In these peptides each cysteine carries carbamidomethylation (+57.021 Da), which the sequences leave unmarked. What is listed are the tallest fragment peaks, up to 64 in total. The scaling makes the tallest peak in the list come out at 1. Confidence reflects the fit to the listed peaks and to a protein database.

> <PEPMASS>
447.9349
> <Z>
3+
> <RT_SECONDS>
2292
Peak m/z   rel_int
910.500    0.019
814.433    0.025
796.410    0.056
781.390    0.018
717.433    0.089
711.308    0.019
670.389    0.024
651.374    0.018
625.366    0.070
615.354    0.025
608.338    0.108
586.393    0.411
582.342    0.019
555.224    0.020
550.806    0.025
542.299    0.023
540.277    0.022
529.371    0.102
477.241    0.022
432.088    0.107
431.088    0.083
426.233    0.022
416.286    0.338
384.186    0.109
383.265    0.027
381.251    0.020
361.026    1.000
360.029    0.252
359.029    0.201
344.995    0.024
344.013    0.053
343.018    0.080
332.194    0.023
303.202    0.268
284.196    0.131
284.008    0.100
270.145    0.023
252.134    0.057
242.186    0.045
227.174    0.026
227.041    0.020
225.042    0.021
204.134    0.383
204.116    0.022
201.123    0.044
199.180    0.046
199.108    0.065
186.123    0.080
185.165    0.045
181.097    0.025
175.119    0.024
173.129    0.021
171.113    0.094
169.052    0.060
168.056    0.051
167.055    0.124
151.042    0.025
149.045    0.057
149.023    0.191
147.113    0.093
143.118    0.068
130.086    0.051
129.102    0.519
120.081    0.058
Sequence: LKPTANMGILVGK, probability 0.99
Monoisotopic mass: 1340.7850 Da
Matched intensity: 47%
Bonds covered: 8 of 12
Source protein: Ubiquitin-conjugating enzyme E2 variant 3 (UEVLD, Q8IX04)
Species: Homo sapiens
Peak assignments: 147.113: y1 | 204.134: y2 | 303.202: y3 | 416.286: y4 | 529.371: y5 | 586.393: y6 | 717.433: y7 | 550.806: y11^2+ | 242.186: b2 | 625.366: b6 | 129.102: y1-H2O | 130.086: y1-NH3 | 186.123: y2-H2O | 542.299: y11-NH3^2+ | 608.338: b6-NH3 | 252.134: internal PTA-H2O | 270.145: internal PTA | 284.196: internal GIL | 383.265: internal GILV | 384.186: internal PTAN

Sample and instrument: Taxonomy: Homo sapiens. Precursors were fragmented using HCD.